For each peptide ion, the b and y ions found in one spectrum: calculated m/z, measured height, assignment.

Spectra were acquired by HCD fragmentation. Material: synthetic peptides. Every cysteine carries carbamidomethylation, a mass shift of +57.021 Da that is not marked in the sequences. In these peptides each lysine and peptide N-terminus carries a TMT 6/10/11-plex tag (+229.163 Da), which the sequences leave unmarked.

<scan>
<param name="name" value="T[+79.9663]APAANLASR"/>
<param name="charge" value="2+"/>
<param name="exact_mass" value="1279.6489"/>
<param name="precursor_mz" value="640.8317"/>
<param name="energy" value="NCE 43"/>
<mz>175.119 262.151 333.188 400.225 411.184 446.272 482.221 560.315 631.352 650.311 702.389 721.348 799.442 835.391 870.479</mz>
<intensity>0.860 0.140 0.180 0.120 0.240 0.160 0.090 0.140 0.260 0.130 0.230 0.100 1.000 0.150 0.530</intensity>
<ann>"y1" "y2" "y3" "y8++" "b1" "y4" "b2" "y5" "y6" "b4" "y7" "b5" "y8" "b6" "y9"</ann>
</scan>

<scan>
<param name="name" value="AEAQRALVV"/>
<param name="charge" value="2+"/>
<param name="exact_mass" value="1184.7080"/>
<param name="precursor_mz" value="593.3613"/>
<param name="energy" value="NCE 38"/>
<mz>118.086 217.155 301.207 393.227 428.746 430.250 485.288 501.287 534.822 557.377 629.346 685.436 756.473 785.447 856.484 885.515 969.568 1068.636</mz>
<intensity>0.070 0.360 0.360 1.000 0.407 0.570 0.918 0.407 0.872 0.070 0.209 0.047 0.267 0.012 0.012 0.174 0.035 0.012</intensity>
<ann>"y1" "y2" "b1" "b5++" "b6++" "b2" "b7++" "b3" "b8++" "y5" "b4" "y6" "y7" "b5" "b6" "y8" "b7" "b8"</ann>
</scan>

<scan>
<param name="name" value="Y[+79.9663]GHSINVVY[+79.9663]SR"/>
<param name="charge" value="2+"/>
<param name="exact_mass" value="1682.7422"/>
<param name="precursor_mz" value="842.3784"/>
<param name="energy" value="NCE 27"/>
<mz>175.119 262.151 473.200 505.181 530.221 540.758 590.292 604.249 667.280 703.317 711.807 754.312 755.323 817.360 867.396 930.444 981.439 1017.477 1080.508 1154.535 1179.576 1211.557 1422.606 1509.638</mz>
<intensity>0.460 0.390 0.450 1.000 0.220 0.090 0.090 0.540 0.400 0.390 0.180 0.210 0.240 0.960 0.390 0.220 0.330 0.460 0.470 0.180 0.540 0.270 0.190 0.090</intensity>
<ann>"y1" "y2" "b1" "y3" "b2" "b7++" "b8++" "y4" "b3" "y5" "b9++" "b4" "b10++" "y6" "b5" "y7" "b6" "y8" "b7" "y9" "b8" "y10" "b9" "b10"</ann>
</scan>

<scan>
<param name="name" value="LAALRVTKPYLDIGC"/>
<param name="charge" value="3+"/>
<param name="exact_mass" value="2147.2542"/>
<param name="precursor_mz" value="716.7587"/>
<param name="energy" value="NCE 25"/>
<mz>179.048 236.070 343.254 656.447 900.561 903.511 957.103 985.614</mz>
<intensity>0.500 0.750 0.250 0.500 1.000 0.250 0.500 0.750</intensity>
<ann>"y1" "y2" "b1" "b8++" "b12++" "y14++" "b13++" "b14++"</ann>
</scan>

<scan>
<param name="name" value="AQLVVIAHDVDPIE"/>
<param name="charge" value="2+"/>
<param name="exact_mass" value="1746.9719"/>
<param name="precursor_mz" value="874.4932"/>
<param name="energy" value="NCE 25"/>
<mz>301.207 358.197 473.224 531.337 542.350 588.851 638.385 641.418 687.320 695.898 740.487 744.425 800.967 824.378 853.571 895.416 924.608 1008.500 1061.667 1176.694 1275.762 1390.789</mz>
<intensity>0.010 0.160 0.050 0.040 0.010 0.190 0.250 0.030 0.010 1.000 0.040 0.110 0.360 0.040 0.070 0.030 0.060 0.010 0.020 0.020 0.030 0.080</intensity>
<ann>"b1" "y3" "y4" "b8++" "b3" "b9++" "b10++" "b4" "y6" "b11++" "b5" "b12++" "b13++" "y7" "b6" "y8" "b7" "y9" "b8" "b9" "b10" "b11"</ann>
</scan>

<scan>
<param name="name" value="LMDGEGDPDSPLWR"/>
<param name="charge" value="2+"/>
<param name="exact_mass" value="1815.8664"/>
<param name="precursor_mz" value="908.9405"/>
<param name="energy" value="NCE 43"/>
<mz>175.119 343.254 361.198 474.295 571.335 589.322 646.343 658.367 773.394 775.386 832.407 870.447 947.434 1042.495 1159.514 1228.559</mz>
<intensity>0.450 0.490 0.120 0.180 0.160 0.450 0.090 1.000 0.010 0.090 0.060 0.490 0.320 0.010 0.040 0.050</intensity>
<ann>"y1" "b1" "y2" "b2" "y4" "b3" "b4" "y5" "y6" "b5" "b6" "y7" "b7" "y9" "b9" "y11"</ann>
</scan>

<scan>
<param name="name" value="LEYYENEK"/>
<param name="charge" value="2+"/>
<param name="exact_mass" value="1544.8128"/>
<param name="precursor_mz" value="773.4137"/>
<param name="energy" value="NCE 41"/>
<mz>343.254 376.276 472.297 505.318 619.361 635.360 748.404 798.424 911.467 927.466 1041.509 1074.531 1170.552 1203.573</mz>
<intensity>0.510 0.410 1.000 0.180 0.220 0.470 0.150 0.210 0.140 0.190 0.090 0.090 0.040 0.060</intensity>
<ann>"b1" "y1" "b2" "y2" "y3" "b3" "y4" "b4" "y5" "b5" "b6" "y6" "b7" "y7"</ann>
</scan>

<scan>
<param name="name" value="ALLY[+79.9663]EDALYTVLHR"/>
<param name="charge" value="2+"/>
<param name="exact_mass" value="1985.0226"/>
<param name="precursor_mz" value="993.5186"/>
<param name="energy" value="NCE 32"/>
<mz>175.119 301.207 312.178 414.291 425.262 524.330 527.375 625.378 770.405 788.441 972.562 1014.475 1085.512 1198.596 1216.632 1459.662 1572.746 1685.830</mz>
<intensity>1.000 0.810 0.170 0.750 0.250 0.150 0.350 0.320 0.210 0.230 0.930 0.620 0.230 0.320 0.180 0.300 0.280 0.320</intensity>
<ann>"y1" "b1" "y2" "b2" "y3" "y4" "b3" "y5" "b4" "y6" "y8" "b6" "b7" "b8" "y10" "y11" "y12" "y13"</ann>
</scan>

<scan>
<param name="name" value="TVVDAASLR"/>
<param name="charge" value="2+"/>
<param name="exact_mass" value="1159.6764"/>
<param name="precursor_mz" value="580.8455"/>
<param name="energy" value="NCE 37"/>
<mz>175.119 288.203 331.218 375.235 430.286 446.272 517.309 529.355 632.336 644.382 715.419 731.405 786.456 830.473 873.488 986.572</mz>
<intensity>0.420 0.040 0.190 0.020 0.200 0.040 1.000 0.190 0.330 0.560 0.230 0.120 0.150 0.110 0.180 0.080</intensity>
<ann>"y1" "y2" "b1" "y3" "b2" "y4" "y5" "b3" "y6" "b4" "b5" "y7" "b6" "y8" "b7" "b8"</ann>
</scan>

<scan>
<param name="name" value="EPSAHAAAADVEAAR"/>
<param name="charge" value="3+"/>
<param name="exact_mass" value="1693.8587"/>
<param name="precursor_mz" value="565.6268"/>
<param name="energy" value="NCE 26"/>
<mz>175.119 317.193 359.213 376.200 411.719 446.236 447.238 482.756 518.275 541.273 543.298 545.304 575.788 576.791 614.335 625.322 660.331 668.834 689.844 725.362 731.368 751.394 802.405 873.442 944.480</mz>
<intensity>0.060 0.050 0.050 0.850 1.000 0.080 0.880 0.570 0.230 0.090 0.070 0.170 0.260 0.050 0.410 0.040 0.260 0.050 0.070 0.040 0.320 0.050 0.360 0.520 0.300</intensity>
<ann>"y1" "y3" "b1" "b5++" "b6++" "y4" "b7++" "b8++" "b9++" "y11++" "b3" "y5" "b10++" "y12++" "b4" "b11++" "y6" "y14++" "b12++" "b13++" "y7" "b5" "y8" "y9" "y10"</ann>
</scan>

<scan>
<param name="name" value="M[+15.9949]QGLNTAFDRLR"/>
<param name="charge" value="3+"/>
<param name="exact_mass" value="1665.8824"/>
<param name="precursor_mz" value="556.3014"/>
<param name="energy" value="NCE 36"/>
<mz>175.119 222.656 288.203 353.703 389.222 439.746 444.304 496.767 562.286 581.820 645.849 675.370 706.399 777.437 789.413</mz>
<intensity>0.450 1.000 0.100 0.050 0.100 0.100 0.150 0.100 0.200 0.150 0.250 0.100 0.100 0.050 0.100</intensity>
<ann>"y1" "y3++" "y2" "y5++" "y6++" "y7++" "y3" "y8++" "b3" "y10++" "y11++" "b4" "y5" "y6" "b5"</ann>
</scan>

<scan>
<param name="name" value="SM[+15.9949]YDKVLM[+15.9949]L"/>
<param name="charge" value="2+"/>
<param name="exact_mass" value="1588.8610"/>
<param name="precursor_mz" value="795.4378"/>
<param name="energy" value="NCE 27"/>
<mz>279.137 317.202 392.221 464.238 550.297 599.831 627.301 656.373 729.891 742.328 848.548 963.575 1126.638</mz>
<intensity>0.110 0.080 0.060 0.050 0.100 0.370 0.050 1.000 0.820 0.560 0.490 0.050 0.080</intensity>
<ann>"y2" "b1" "y3" "b2" "b5++" "b6++" "b3" "b7++" "b8++" "b4" "y5" "y6" "y7"</ann>
</scan>

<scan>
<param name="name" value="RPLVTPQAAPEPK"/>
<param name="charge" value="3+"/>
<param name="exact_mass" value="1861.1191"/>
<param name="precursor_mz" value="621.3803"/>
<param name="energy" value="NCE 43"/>
<mz>237.168 298.708 348.242 376.276 386.271 398.766 447.292 473.328 511.321 546.840 582.359 596.408 602.371 695.477 699.424 770.461 796.524 841.498 1021.636 1092.673 1163.710</mz>
<intensity>0.040 0.010 0.020 0.170 0.060 0.060 0.060 1.000 0.480 0.130 0.030 0.020 0.040 0.030 0.200 0.080 0.050 0.010 0.030 0.020 0.010</intensity>
<ann>"y2++" "b3++" "b4++" "y1" "b1" "b5++" "b6++" "y2" "b7++" "b8++" "b9++" "b3" "y3" "b4" "y4" "y5" "b5" "y6" "b7" "b8" "b9"</ann>
</scan>

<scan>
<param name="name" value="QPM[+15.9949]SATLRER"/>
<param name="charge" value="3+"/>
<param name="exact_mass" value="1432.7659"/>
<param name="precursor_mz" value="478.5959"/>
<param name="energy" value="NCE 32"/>
<mz>175.119 358.229 373.219 538.779</mz>
<intensity>0.500 1.000 0.250 0.250</intensity>
<ann>"y1" "b1" "y6++" "y9++"</ann>
</scan>